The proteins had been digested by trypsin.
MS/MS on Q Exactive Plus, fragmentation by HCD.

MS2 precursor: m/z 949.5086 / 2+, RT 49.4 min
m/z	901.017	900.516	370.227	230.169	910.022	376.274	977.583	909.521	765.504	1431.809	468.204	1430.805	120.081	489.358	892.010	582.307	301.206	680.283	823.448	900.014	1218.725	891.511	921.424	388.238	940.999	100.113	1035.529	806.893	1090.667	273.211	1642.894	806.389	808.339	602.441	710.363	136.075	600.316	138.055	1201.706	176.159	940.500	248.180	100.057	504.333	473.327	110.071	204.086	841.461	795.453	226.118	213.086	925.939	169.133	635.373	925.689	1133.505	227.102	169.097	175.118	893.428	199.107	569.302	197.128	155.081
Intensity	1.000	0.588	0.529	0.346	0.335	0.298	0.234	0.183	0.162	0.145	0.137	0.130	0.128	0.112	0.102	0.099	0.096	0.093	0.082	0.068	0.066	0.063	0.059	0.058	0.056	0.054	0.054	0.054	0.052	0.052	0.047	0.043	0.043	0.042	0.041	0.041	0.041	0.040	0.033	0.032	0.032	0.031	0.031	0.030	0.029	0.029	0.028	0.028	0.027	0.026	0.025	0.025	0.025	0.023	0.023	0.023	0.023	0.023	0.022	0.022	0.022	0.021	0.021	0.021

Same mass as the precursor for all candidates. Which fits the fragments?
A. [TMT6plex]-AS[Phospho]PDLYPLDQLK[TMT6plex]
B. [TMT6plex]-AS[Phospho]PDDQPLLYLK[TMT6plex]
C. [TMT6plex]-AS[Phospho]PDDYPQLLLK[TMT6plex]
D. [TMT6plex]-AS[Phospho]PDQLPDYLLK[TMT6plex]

D

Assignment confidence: 99%
Explained peaks:
mz,ion
376.274,y1
489.358,y2
602.441,y3
765.504,y4
977.583,y6
1090.667,y7
1218.725,y8
1430.805,y10
301.206,b1
468.204,b2
680.283,b4
808.339,b5
921.424,b6
1133.505,b8
1201.706,y8-NH3
370.227,b2-H3PO4
582.307,b4-H3PO4
710.363,b5-H3PO4
823.448,b6-H3PO4
1035.529,b8-H3PO4
273.211,a1
893.428,a6
900.516,prec-H3PO4++
940.500,prec-H2O++
940.999,prec-NH3++
213.086,int(PD)
136.075,immonium Y
230.169,whole tag
901.017,prec-H3PO4++ isotope
1431.809,y10 isotope